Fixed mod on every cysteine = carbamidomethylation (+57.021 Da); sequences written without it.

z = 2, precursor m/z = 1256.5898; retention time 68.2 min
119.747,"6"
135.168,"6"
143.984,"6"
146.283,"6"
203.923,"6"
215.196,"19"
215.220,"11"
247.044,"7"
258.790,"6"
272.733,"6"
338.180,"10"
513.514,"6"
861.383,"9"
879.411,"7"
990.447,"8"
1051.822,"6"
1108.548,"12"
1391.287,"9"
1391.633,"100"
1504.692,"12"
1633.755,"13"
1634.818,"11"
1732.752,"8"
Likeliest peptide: LGETYDTVEIPADLAEQAEEYR (60%)
Labelled peaks: y2 338.18 | b8-H2O 861.38 | b8 879.41 | b9-H2O 990.45 | y9 1108.55 | y12 1391.63 | y13 1504.69 | y14 1633.76

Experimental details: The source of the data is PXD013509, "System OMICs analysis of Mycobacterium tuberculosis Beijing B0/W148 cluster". The sample was sourced from Mycobacterium tuberculosis. Recorded for this sample: material: cells; medium: Middlebrook 7H9 with OADC; extract: whole-cell lysate, in-gel trypsin digest. Proteolysis was carried out with trypsin. The instrument was Q Exactive.